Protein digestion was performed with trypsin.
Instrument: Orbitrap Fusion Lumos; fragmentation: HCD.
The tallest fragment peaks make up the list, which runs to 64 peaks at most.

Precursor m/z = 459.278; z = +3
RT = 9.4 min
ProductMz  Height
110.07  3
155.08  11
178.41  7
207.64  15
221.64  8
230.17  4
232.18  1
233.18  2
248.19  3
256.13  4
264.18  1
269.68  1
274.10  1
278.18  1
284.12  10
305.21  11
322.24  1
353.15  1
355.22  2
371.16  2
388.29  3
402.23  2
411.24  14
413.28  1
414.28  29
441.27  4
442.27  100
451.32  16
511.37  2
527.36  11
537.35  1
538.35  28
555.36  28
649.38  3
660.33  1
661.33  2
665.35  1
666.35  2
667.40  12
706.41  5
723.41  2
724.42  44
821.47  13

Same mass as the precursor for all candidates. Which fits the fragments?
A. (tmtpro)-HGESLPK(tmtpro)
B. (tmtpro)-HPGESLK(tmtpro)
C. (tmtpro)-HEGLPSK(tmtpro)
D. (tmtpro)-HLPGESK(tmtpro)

D - (tmtpro)-HLPGESK(tmtpro).

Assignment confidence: 0.99
Peak identities:
b1: 442.27
y4: 724.42
a1: 414.28
b2: 555.36
y2: 538.35
y1: 451.32
y5(2+): 411.24
y5: 821.47
y3: 667.40
whole tag: 305.21
a2: 527.36
int. PG: 155.08
int. PGE: 284.12
b1(2+): 221.64
y4-H2O: 706.41
imm. H: 110.07
y3-H2O: 649.38
y5-H2O(2+): 402.23
int. PGES: 371.16
b4(2+): 355.22
y2(2+): 269.68
b2-H2O: 537.35
b2(2+): 278.18
int. GES: 274.10